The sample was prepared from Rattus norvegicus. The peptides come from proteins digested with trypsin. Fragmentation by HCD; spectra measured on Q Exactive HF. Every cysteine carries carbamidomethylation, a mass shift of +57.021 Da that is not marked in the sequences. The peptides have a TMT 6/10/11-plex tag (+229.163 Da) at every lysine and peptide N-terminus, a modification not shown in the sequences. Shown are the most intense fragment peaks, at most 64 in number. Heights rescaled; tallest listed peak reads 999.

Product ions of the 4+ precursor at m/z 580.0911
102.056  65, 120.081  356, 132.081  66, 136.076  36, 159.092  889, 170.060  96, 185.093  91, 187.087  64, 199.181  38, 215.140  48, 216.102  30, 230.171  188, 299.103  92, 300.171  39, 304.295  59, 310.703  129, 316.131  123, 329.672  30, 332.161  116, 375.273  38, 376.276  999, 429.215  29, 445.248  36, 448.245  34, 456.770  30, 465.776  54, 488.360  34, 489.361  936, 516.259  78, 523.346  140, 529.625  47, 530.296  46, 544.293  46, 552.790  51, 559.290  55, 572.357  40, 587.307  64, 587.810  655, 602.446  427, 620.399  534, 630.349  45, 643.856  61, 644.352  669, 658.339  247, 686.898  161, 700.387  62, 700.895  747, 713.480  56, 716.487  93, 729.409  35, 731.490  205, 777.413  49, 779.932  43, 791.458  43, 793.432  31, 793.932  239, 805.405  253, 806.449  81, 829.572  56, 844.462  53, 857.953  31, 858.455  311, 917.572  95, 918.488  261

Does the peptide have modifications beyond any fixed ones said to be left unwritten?
Negative.

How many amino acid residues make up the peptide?
The peptide is 14 residues long.

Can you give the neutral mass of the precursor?
Using (m/z − 1.00728) × 4, the mass is 2316.335 Da.

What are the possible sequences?
- NGDGKEDLIWEILK, 99%

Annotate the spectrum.
376.28  y1
489.36  y2
159.09  W immonium
700.90  b9++
644.35  b8++
587.81  b7++
602.45  y3
858.46  b11++
793.93  b10++
731.49  y4
230.17  whole tag
316.13  int. WE
917.57  y5
516.26  b3
102.06  E immonium
713.48  y4-H2O
465.78  b5++
530.30  b6++
300.17  int. IW
456.77  b5-H2O++
429.22  int. IWE

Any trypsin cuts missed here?
1: after K5.

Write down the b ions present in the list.
b3, b5, b6, b7, b8, b9, b10 and b11.